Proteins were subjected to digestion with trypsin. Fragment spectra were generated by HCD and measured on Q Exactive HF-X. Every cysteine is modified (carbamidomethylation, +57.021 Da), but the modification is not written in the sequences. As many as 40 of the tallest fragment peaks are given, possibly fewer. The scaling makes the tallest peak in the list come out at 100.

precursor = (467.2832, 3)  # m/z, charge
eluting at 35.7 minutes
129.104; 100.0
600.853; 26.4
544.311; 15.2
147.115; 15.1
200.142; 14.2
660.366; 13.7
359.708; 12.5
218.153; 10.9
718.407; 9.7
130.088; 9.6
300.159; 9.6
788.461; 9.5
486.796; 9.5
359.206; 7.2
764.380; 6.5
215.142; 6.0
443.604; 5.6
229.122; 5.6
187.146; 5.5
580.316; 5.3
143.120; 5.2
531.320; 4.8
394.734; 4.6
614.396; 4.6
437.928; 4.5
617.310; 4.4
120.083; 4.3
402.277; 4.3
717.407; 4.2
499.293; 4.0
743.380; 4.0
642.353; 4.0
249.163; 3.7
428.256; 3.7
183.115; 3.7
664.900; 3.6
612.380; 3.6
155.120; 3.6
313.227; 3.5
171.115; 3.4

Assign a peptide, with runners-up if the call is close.
AKIDALKEEALAK 0.99

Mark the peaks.
- 129.104: y1-H2O
- 130.088: y1-NH3
- 147.115: y1
- 183.115: b2-NH3
- 200.142: b2
- 218.153: y2
- 229.122: int(ID)
- 300.159: int(IDA)
- 313.227: b3
- 394.734: y7++
- 402.277: y4
- 428.256: b4
- 443.604: y12+++
- 486.796: y9++
- 499.293: b5
- 531.320: y5
- 544.311: y10++
- 600.853: y11++
- 612.380: b6
- 642.353: y6-H2O
- 660.366: y6
- 664.900: y12++
- 788.461: y7